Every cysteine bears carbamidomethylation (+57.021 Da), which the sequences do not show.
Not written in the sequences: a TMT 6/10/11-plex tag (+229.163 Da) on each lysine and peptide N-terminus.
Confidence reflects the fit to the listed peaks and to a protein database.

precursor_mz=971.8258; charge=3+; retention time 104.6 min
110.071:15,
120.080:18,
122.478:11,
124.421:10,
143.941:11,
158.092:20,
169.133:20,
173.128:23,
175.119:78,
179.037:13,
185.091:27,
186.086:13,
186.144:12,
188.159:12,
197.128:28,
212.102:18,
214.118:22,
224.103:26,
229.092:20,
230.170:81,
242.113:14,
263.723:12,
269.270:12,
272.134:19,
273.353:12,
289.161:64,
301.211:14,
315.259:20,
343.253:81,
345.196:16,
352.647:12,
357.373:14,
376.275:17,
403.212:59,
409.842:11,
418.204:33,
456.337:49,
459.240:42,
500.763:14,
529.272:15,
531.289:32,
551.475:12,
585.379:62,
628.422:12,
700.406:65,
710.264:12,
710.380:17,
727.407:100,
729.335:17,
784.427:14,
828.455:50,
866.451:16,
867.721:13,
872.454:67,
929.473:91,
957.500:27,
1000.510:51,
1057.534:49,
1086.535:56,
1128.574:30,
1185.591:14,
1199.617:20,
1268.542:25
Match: IIEDGDGAGAGTTVNNLEETPVIENR (0.99)
Monoisotopic mass: 2912.4566 Da | Precursor error: -0.4 ppm | Intensity explained: 69% | Backbone bonds with an ion: 19 of 25 | Protein: Pericentriolar material 1 protein (PCM1, Q15154) | Location: 1546-1571 | Precursor neutral mass: 2912.456 Da | Residues whose order the peaks leave open: G5-D6, T12-N16, P21-V22
Matched peaks:
175.119 y1
289.161 y2
418.204 y3
531.289 y4
727.407 y6
828.455 y7
957.500 y8
1086.535 y9
1199.617 y10
343.253 b1
456.337 b2
585.379 b3
700.406 b4
872.454 b6
929.473 b7
1000.510 b8
1057.534 b9
1128.574 b10
1185.591 b11
158.092 y1-NH3
272.134 y2-NH3
710.380 y6-NH3
315.259 a1
169.133 int PV-CO
186.086 int GAG
197.128 int PV
214.118 int VN
229.092 int NN
230.170 whole tag

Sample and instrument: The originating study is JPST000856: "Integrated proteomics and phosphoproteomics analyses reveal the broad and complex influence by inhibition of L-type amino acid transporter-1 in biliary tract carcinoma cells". Organism: Homo sapiens. Conditions of this sample: strain: KKU-213; material: biliary tract cancer cells; extract: whole proteome. Proteins were subjected to digestion with trypsin. The instrument was Q Exactive.